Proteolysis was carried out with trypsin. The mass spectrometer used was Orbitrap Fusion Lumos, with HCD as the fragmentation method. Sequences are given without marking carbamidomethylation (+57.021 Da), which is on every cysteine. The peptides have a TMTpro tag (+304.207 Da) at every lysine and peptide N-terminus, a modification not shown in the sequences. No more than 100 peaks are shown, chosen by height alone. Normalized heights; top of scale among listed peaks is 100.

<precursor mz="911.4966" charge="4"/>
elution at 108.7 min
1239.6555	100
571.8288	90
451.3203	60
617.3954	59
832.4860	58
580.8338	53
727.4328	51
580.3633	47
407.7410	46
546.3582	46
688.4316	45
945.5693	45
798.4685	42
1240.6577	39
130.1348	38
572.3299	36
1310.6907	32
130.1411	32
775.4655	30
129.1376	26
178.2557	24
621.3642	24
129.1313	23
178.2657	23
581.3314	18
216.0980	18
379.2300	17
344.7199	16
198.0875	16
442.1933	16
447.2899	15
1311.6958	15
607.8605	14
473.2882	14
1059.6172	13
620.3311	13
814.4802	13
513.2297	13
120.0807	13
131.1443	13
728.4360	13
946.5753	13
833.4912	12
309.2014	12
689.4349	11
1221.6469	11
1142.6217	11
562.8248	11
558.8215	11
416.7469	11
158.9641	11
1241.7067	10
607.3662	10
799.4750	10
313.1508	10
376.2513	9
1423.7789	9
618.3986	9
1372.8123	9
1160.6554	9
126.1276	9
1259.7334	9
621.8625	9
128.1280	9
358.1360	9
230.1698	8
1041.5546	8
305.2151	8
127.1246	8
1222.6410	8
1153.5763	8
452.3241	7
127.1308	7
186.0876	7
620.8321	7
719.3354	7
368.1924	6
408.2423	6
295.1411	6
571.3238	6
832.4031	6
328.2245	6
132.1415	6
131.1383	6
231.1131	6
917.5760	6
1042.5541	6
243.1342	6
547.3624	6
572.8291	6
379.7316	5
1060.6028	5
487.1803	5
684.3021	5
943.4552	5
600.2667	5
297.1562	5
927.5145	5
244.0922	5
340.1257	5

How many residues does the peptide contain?
It contains 30 residues.

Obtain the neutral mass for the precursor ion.
Neutral mass = 4 × (m/z − 1.00728) = 3641.957 Da.

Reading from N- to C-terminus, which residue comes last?
Residue: lysine (K).

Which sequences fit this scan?
AAVAASGLNTVLEGDGQFTLLAPTNEAFEK
Chance of being right: 99%

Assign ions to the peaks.
120.0807 imm(F)
126.1276 reporter ion
127.1246 reporter ion
127.1308 reporter ion
128.1280 reporter ion
129.1313 reporter ion
129.1376 reporter ion
130.1348 reporter ion
130.1411 reporter ion
131.1383 reporter ion
131.1443 reporter ion
132.1415 reporter ion
186.0876 int(GQ)
198.0875 int(NT-H2O)
216.0980 int(NT)
243.1342 int(LE)
244.0922 int(NE)
295.1411 int(PTN-H2O)
305.2151 cleaved tag
313.1508 int(PTN)
328.2245 int(TLL)
358.1360 int(GDGQ)
376.2513 b1+
442.1933 int(PTNE)
447.2899 b2+
451.3203 y1+
452.3241 y1+ isotope
513.2297 int(PTNEA)
546.3582 b3+
547.3624 b3+ isotope
580.3633 y2+
617.3954 b4+
618.3986 b4+ isotope
620.3311 y8++
620.8321 y8++ isotope
688.4316 b5+
689.4349 b5+ isotope
727.4328 y3+
728.4360 y3+ isotope
775.4655 b6+
798.4685 y4+
799.4750 y4+ isotope
814.4802 b7-H2O+
832.4860 b7+
833.4912 b7+ isotope
917.5760 a8+
927.5145 y5+
945.5693 b8+
946.5753 b8+ isotope
1041.5546 y6+
1042.5541 y6+ isotope
1059.6172 b9+
1160.6554 b10+
1221.6469 y8-H2O+
1222.6410 y8-H2O+ isotope
1239.6555 y8+
1240.6577 y8+ isotope
1259.7334 b11+
1310.6907 y9+
1311.6958 y9+ isotope
1372.8123 b12+
1423.7789 y10+

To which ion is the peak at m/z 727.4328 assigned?
The ion y3+ accounts for m/z 727.4328: the last 3 residues (FEK), charge 1+.

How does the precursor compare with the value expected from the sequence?
m/z (calc) = 911.4932; error = +3.7 ppm.

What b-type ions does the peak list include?
b1, b2, b3, b4, b5, b6, b7, b8, b9, b10, b11 and b12.

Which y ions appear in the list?
y1, y2, y3, y4, y5, y6, y8, y9 and y10.